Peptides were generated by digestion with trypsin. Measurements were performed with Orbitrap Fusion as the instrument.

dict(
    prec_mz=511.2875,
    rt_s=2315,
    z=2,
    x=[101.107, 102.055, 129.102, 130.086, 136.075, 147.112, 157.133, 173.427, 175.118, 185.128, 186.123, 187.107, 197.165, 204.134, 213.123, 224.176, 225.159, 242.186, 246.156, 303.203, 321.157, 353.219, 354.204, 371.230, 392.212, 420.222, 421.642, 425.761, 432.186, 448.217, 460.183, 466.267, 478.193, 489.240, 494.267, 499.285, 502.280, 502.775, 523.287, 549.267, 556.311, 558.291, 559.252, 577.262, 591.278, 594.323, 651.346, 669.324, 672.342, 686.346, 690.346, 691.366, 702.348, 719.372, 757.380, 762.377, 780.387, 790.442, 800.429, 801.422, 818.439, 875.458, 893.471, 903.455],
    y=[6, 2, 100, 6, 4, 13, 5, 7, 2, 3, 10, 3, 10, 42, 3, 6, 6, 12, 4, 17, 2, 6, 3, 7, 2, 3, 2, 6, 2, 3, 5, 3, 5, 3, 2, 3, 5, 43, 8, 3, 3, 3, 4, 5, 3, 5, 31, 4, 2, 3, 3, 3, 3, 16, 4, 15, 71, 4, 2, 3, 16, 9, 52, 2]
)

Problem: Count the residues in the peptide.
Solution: 10 residues.

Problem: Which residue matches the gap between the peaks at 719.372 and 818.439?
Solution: The gap amounts to 99.067; the matching residue is valine (V) at residue mass 99.068.

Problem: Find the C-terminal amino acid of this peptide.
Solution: The residue is lysine (K).

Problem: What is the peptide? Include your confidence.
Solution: KLEGAGYVGK
Confidence in the match: 99%
Also possible: none found

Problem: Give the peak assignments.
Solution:
mz,ion
147.112,y1
204.134,y2
303.203,y3
466.267,y4
523.287,y5
594.323,y6
651.346,y7
780.387,y8
893.471,y9
242.186,b2
371.230,b3
499.285,b5
556.311,b6
719.372,b7
818.439,b8
875.458,b9
129.102,y1-H2O
130.086,y1-NH3
186.123,y2-H2O
187.107,y2-NH3
762.377,y8-H2O
224.176,b2-H2O
225.159,b2-NH3
353.219,b3-H2O
354.204,b3-NH3
702.348,b7-NH3
800.429,b8-H2O
101.107,a1
790.442,a8
502.280,precursor-H2O++
502.775,precursor-NH3++
102.055,immonium E
136.075,immonium Y

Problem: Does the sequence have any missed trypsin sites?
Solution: missed=1; after K1.

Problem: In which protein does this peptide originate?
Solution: Multiple sugar transport system ATP-binding protein (ABID13_000392, A0ABV2FRX1, Enterocloster citroniae), residues 272 to 281 (not unique: other genes encoding it, 1).

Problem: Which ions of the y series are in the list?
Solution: y1, y2, y3, y4, y5, y6, y7, y8 and y9.

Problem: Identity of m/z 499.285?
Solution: m/z 499.285 is assigned as b5, that is, the first 5 residues (KLEGA), charge 1+.